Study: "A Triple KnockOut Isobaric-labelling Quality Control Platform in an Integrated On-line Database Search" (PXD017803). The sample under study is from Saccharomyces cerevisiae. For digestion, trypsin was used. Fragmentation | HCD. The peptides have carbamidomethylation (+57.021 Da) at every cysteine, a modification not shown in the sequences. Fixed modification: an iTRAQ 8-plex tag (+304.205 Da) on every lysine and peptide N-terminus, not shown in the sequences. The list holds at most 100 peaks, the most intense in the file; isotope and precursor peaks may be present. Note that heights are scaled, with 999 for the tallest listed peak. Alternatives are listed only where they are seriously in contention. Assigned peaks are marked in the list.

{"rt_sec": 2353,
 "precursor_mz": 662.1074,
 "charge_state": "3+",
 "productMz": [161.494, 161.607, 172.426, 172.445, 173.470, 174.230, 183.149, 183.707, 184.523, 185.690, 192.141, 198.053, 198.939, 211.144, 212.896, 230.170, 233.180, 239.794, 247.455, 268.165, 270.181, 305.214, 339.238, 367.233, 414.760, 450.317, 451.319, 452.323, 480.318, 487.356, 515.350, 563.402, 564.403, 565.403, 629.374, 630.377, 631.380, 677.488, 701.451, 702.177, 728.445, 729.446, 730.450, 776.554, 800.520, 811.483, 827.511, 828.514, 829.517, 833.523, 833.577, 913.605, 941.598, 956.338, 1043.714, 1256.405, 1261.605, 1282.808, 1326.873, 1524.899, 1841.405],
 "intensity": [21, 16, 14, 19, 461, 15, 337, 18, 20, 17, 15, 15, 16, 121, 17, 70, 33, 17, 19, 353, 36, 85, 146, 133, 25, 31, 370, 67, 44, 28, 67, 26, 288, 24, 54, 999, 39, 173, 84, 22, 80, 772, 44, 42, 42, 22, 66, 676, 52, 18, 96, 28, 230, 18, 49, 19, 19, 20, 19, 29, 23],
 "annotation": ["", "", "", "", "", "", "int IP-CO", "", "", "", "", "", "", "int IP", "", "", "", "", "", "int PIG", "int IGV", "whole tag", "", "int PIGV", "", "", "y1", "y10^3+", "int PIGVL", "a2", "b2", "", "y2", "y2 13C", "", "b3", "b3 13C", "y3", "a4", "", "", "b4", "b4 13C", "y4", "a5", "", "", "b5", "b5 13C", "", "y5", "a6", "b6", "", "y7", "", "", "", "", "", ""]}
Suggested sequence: PLDVVIPIGVLIK [0.99]
Precursor error: +2.3 ppm
Matched intensity: 79%
Cleavages seen: 10 of 12
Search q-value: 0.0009
Neutral mass: 1983.300 Da
Residues whose order the peaks leave open: P1-L2, P7-I8